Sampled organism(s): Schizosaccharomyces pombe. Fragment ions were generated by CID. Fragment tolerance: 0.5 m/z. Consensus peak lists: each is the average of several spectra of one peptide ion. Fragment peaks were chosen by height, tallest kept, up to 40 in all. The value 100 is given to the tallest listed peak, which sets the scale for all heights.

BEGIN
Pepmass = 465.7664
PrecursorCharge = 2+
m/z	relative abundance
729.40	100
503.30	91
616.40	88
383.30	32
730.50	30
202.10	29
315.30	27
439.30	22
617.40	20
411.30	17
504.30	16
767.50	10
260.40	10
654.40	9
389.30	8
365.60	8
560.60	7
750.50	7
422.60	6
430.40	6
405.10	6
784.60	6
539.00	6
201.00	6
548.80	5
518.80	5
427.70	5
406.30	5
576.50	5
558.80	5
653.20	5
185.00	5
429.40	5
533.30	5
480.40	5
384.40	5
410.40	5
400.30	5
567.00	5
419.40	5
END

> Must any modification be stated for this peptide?
No modification to report.

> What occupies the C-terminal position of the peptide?
It is lysine (K).

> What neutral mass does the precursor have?
In daltons, 929.518, from (m/z − 1.00728) × 2.

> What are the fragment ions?
260.40,y2 +LK
389.30,y3 +E
503.30,y4 +N
616.40,y5 +L
729.40,y6 +L
202.10,b2 +SN
315.30,b3 +L
784.60,b7
185.00,b2-17
410.40,b4-18
411.30,b4-17
654.40,b6-17
767.50,b7-17
400.30,a4
504.30,y4 M+1
617.40,y5 M+1
730.50,y6 M+1

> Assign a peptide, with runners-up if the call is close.
SNLLNELK, 99%

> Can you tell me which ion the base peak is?
m/z 729.40 is identified as y6, representing the last 6 residues (LLNELK), charge 1+.

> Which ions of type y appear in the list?
y2, y3, y4, y5 and y6.

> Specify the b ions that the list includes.
b2, b3 and b7.